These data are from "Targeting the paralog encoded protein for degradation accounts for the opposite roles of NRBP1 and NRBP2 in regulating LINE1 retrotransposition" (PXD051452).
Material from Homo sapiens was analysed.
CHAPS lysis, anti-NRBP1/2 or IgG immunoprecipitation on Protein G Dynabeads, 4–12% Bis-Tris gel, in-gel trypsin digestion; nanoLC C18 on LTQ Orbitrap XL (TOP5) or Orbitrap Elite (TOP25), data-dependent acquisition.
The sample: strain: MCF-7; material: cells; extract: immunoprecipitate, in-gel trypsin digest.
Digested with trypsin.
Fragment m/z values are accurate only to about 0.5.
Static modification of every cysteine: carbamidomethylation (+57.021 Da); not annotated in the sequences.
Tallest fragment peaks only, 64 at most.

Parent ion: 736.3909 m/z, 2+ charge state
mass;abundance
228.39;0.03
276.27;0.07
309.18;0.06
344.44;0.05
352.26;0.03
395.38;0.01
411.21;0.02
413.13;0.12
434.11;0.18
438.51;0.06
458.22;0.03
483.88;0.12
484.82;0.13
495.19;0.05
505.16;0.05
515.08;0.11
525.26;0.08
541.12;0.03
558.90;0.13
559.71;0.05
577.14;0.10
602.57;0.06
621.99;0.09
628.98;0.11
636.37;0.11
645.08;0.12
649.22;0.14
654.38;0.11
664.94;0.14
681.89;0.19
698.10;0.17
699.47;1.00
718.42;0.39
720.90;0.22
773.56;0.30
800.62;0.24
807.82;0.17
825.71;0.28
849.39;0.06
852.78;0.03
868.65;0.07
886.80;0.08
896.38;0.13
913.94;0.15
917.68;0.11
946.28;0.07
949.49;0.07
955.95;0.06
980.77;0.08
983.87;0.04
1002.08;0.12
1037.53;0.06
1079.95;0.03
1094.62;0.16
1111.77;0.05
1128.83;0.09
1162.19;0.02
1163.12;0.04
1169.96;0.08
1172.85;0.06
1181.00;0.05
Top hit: SLVEESQLPEGRK (very likely, 95%)
PTMs: none; Chemical formula: C62H106N18O23; Calculated mass: 1470.7678 Da; Mass error: -0.4 ppm; Backbone bonds with an ion: 2 of 12; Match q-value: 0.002; Species: Homo sapiens
Peak labels: 411.21 is b4-H2O; 636.37 is y11++; 699.47 is y6; 773.56 is b7; 868.65 is b8-H2O; 1094.62 is b10-H2O